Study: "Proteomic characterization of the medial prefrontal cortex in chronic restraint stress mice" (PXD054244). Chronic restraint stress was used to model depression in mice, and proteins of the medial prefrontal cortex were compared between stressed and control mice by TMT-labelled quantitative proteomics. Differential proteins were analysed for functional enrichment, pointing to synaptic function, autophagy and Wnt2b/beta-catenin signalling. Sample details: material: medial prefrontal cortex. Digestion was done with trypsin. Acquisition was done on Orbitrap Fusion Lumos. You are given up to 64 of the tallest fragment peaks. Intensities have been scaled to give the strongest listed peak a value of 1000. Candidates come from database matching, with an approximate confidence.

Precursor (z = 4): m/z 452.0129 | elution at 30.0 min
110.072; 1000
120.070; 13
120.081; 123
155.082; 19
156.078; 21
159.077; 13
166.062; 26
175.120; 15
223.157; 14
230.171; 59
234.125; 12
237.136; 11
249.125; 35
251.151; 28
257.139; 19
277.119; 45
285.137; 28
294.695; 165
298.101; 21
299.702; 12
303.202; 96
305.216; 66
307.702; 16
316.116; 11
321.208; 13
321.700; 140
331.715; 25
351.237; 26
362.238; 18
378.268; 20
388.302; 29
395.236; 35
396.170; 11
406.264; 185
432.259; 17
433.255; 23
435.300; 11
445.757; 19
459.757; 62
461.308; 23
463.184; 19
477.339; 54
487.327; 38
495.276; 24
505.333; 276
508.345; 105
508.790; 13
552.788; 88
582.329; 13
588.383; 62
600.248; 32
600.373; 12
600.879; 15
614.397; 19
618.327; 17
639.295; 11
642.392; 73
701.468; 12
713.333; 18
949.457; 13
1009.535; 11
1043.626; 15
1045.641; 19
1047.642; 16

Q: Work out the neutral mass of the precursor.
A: 1804.022 Da, from (m/z − 1.00728) × 4.

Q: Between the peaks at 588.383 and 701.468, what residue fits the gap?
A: Subtraction gives 113.085, which matches the residue mass of leucine or isoleucine (L/I) (113.084).

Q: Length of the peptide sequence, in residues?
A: 10 residues long.

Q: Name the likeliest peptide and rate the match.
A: (+304.21)-TVHFEADLHK(+304.21)
ID confidence: secure

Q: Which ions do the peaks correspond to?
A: 110.07 [immonium H], 120.08 [immonium F], 223.16 [internal-LH-CO], 237.14 [internal-VH], 249.13 [internal-FE-CO], 251.15 [internal-LH], 257.14 [internal-HF-CO], 277.12 [internal-FE], 285.14 [internal-HF], 294.70 [y(2)(2+)], 305.22 [tag ion], 316.12 [internal-EAD], 321.70 [b(3)(2+)], 351.24 [y(3)(2+)], 378.27 [a(1)], 395.24 [b(4)(2+)], 406.26 [b(1)], 459.76 [b(5)(2+)], 463.18 [internal-FEAD], 477.34 [a(2)], 487.33 [b(2)-H2O], 495.28 [b(6)(2+)], 505.33 [b(2)], 508.79 [y(6)(2+)], 552.79 [b(7)(2+)], 582.33 [y(7)(2+)], 588.38 [y(2)], 614.40 [a(3)], 642.39 [b(3)], 701.47 [y(3)]

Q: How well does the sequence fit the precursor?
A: Theoretical m/z = 452.0105, thus error = +5.3 ppm.

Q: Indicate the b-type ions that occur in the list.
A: b1, b2, b3, b4, b5, b6 and b7.

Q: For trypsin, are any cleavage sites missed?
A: No missed sites.